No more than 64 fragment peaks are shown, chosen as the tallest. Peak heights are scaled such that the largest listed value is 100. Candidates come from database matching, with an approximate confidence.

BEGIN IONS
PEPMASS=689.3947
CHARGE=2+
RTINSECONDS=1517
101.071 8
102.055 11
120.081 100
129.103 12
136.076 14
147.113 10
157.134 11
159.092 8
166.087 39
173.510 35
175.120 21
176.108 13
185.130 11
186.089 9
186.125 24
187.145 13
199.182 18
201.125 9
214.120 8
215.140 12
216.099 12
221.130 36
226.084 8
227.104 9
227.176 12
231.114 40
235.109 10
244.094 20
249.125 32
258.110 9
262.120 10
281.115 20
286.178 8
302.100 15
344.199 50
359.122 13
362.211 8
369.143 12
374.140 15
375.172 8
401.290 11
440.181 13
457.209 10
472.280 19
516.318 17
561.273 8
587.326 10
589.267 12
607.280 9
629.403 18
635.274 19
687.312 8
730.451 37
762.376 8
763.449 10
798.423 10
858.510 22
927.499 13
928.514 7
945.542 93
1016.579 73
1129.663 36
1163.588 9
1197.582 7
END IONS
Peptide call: FTLASQTIDLLR (confident, 99%)
Calculated mass: 1376.7664 Da
Precursor mass error: +6.2 ppm
Bond coverage: 9 of 11
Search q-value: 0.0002
From protein: Peroxisomal protein 2 (PXP2, P47148)
Protein positions: 61-72
Organism: Saccharomyces cerevisiae
Neutral mass: 1376.775 Da
Fragment matches: imm Q at 101.071, imm F at 120.081, int LA-CO at 157.134, y1 at 175.120, int LA at 185.130, int TL-CO at 187.145, int LL-CO at 199.182, int TL at 215.140, int SQ at 216.099, a2 at 221.130, int LL at 227.176, b2-H2O at 231.114, b2 at 249.125, int TLA at 286.178, b3-H2O at 344.199, b3 at 362.211, y3 at 401.290, y4 at 516.318, y5 at 629.403, y6 at 730.451, y7 at 858.510, y8-NH3 at 928.514, y8 at 945.542, y9 at 1016.579, y10 at 1129.663

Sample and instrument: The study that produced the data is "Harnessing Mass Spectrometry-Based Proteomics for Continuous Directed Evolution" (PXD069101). Sample from Saccharomyces cerevisiae. Recorded for this sample: method: nano C18 LC, Orbitrap Fusion DDA, label-free. Digestion was done with trypsin. The fragmentation method was HCD.